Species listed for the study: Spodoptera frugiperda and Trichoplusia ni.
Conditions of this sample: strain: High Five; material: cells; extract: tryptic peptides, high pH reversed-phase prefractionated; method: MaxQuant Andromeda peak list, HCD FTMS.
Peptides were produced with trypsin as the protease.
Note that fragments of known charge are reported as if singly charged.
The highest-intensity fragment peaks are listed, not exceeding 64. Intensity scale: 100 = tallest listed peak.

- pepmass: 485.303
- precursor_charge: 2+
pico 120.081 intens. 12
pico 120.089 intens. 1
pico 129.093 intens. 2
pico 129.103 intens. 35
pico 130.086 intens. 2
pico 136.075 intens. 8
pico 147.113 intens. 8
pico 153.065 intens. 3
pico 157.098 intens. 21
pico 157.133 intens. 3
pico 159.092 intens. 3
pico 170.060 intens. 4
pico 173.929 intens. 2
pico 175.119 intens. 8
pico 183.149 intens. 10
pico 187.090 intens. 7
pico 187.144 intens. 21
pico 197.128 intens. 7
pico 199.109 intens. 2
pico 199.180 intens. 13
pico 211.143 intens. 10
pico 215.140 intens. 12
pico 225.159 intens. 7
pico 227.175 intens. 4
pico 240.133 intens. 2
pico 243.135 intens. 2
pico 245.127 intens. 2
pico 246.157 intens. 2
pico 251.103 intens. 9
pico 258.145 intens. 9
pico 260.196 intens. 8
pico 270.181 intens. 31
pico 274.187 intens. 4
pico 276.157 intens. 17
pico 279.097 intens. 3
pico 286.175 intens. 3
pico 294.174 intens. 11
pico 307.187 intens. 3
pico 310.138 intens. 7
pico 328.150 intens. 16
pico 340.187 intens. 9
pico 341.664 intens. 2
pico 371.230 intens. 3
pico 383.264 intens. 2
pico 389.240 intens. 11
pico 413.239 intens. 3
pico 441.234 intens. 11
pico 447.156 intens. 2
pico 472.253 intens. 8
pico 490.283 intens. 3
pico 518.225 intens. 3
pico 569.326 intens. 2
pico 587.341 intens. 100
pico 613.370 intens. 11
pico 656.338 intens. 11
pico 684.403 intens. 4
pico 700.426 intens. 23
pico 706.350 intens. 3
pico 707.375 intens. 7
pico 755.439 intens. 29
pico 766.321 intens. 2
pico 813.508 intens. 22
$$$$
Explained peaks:
129.10	a2
130.09	y1-NH3
147.11	y1
157.10	b2
183.15	internal LP-CO
199.11	internal PT
199.18	internal LL-CO
211.14	internal LP
215.14	internal EI-CO
227.18	internal LL
243.14	internal EI
260.20	y2
270.18	b3
294.17	y5++
310.14	internal PTE-H2O
328.15	internal PTE
371.23	y3-H2O
383.26	b4
389.24	y3
441.23	internal LPTE
490.28	y4
569.33	y5-H2O
587.34	y5
700.43	y6
813.51	y7
Likeliest peptide: GVLLPTEIK, 0.99
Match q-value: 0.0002
Observed mass: 968.591 Da
Stretches of unproven order: G1-V2